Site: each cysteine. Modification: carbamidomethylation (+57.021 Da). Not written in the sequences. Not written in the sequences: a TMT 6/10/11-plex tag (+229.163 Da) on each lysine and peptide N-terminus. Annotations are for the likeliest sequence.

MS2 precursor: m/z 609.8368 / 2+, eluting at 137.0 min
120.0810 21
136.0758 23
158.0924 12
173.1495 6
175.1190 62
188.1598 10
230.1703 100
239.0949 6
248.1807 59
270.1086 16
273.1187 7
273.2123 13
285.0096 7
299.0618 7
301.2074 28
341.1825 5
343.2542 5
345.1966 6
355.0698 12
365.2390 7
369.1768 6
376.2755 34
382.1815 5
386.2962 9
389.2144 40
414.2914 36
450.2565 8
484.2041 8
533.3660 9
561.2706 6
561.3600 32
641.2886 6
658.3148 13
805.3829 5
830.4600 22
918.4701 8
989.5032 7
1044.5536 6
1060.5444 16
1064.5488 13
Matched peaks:
175.1190 y1 +R
389.2144 y3 +VD
658.3148 y6 +PGD
805.3829 y7 +F
918.4701 y8 +L
301.2074 b1 +A
414.2914 b2 +L
561.3600 b3 +F
830.4600 b6 +PGD
1044.5536 b8 +VD
158.0924 y1-NH3
273.1187 y2-NH3
641.2886 y6-NH3
273.2123 a1
386.2962 a2
533.3660 a3
270.1086 internal-PGD
369.1768 internal-PGDV
484.2041 internal-PGDVD
120.0810 imm F
230.1703 tag ion
Possible identities:
#1 ALFPGDVDR - 99%
Modifications: only the fixed ones
Molecular formula: C52[13C]4H88N13[15N]O16
Monoisotopic mass: 1217.6607 Da
Intensity explained: 65%
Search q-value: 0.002
Species: Homo sapiens

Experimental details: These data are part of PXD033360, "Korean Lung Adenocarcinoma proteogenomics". The material is from Homo sapiens. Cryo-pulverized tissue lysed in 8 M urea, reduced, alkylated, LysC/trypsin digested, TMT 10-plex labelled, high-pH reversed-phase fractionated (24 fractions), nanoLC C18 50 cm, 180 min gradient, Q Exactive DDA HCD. Experimental condition: material: lung tissue; clinical group: never-smoker lung adenocarcinoma without EGFR or ALK alteration; extract: tryptic peptides, high-pH reversed-phase fraction, global proteome; fraction: 20. The proteins had been digested by trypsin. Mass spectrometer Q Exactive, fragmentation HCD.